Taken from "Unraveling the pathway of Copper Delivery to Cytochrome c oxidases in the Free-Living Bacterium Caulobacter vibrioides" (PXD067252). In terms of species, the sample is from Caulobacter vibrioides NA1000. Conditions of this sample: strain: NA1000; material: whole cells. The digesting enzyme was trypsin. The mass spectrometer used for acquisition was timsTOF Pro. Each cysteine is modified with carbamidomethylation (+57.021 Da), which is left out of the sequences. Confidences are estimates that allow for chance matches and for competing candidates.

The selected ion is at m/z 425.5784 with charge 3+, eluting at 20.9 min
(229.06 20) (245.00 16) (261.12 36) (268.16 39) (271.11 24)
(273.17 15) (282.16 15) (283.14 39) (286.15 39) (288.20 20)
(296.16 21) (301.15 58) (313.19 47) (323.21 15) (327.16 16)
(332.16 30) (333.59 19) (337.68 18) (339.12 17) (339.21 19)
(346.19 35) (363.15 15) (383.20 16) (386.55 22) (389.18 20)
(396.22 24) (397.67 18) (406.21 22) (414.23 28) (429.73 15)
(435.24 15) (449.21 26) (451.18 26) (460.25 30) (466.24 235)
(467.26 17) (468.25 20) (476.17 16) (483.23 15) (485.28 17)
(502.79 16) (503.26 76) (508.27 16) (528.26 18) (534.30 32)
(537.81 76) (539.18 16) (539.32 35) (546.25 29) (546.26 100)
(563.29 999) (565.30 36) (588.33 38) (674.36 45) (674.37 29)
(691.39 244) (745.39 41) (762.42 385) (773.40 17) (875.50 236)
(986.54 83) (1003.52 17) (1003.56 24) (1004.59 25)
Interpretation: VTAQLAKPYAGR
How sure: confident, 99%
Mods: none | Formula: C57H95N17O16 | Calculated monoisotopic mass: 1273.7143 Da | Mass error: -0.7 ppm | Bond coverage: 8 of 11 | From protein: ATP synthase gamma chain (atpG, B8H5I1)
Labelled peaks:
m/z 466.24: y4
m/z 563.29: y5
m/z 282.16: y5 2+
m/z 691.39: y6
m/z 346.19: y6 2+
m/z 762.42: y7
m/z 875.50: y8
m/z 1003.56: y9
m/z 537.81: y10 2+
m/z 588.33: y11 2+
m/z 286.15: y3-NH3
m/z 449.21: y4-NH3
m/z 546.26: y5-NH3
m/z 674.36: y6-NH3
m/z 337.68: y6-NH3 2+
m/z 745.39: y7-NH3
m/z 986.54: y9-NH3
m/z 383.20: b4-NH3
m/z 261.12: internal PY
m/z 301.15: internal TAQ
m/z 332.16: internal PYA
m/z 389.18: internal PYAG
m/z 414.23: internal TAQL
m/z 460.25: internal AKPY